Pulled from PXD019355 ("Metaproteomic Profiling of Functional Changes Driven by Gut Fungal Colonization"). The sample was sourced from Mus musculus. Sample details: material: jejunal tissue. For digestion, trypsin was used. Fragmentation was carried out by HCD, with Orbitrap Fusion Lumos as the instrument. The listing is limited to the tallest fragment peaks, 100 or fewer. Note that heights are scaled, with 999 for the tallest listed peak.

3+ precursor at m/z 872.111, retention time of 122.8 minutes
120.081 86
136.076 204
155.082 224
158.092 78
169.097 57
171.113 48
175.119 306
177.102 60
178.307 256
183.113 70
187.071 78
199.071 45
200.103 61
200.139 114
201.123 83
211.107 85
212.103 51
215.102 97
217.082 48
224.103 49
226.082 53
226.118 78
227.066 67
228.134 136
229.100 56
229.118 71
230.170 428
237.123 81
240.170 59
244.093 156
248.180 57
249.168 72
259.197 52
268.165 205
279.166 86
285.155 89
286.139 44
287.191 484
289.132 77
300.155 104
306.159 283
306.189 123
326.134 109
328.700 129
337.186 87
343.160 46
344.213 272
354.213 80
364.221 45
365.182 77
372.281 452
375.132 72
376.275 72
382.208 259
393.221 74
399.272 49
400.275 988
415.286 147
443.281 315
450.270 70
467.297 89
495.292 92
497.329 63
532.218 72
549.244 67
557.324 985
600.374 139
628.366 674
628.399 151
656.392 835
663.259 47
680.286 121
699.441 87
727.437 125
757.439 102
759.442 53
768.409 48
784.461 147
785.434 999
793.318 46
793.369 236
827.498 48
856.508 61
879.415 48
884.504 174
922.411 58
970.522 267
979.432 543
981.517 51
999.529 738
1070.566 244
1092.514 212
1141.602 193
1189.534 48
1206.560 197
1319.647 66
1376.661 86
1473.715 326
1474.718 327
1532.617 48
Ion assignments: y1 (175.119), y2 (306.159), y4 (549.244), y5 (680.286), y6 (793.369), y7 (922.411), y8 (979.432), y9 (1092.514), y10 (1206.560), y11 (1319.647), y12 (1376.661), y13 (1473.715), b1 (344.213), b2 (443.281), b3 (557.324), b4 (656.392), b5 (785.434), b6 (884.504), b7 (999.529), b8 (1070.566), b9 (1141.602), y1-NH3 (158.092), y2-NH3 (289.132), y4-NH3 (532.218), y5-NH3 (663.259), y10-NH3 (1189.534), b5-NH3 (768.409), b7-H2O (981.517), a2 (415.286), a4 (628.399), a5 (757.439), a6 (856.508), internal-PG (155.082), internal-AP (169.097), internal-GL (171.113), internal-DA (187.071), internal-LN-CO (200.139), internal-VE-CO (201.123), internal-VE-H2O (211.107), internal-VD (215.102), internal-NE-H2O (226.082), internal-APG (226.118), internal-LN (228.134), internal-VE (229.118), internal-NE (244.093), internal-PGL (268.165), internal-GLN (285.155), internal-VDA (286.139), internal-LGE (300.155), internal-NVE (343.160), internal-MNE (375.132), internal-PGLN (382.208), internal-PGLNL (495.292), whole tag (230.170), y13 iso1 (1474.718)
Best match: [TMT6plex]-NVNVEVDAAPGLNLGEIMNEMR
Posterior probability: 0.99
PTMs: a TMT 6/10/11-plex tag on the N-terminus; Chemical formula: C107[13C]4H185N30[15N]O37S2; Bonds covered: 20 of 21; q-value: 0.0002; Source protein: Keratin, type I cytoskeletal 20 (Krt20, Q9D312); Residues: 229-250; Organism: Mus musculus; Termini: one end was not made by the enzyme; Residues the ladder does not order: N19-E20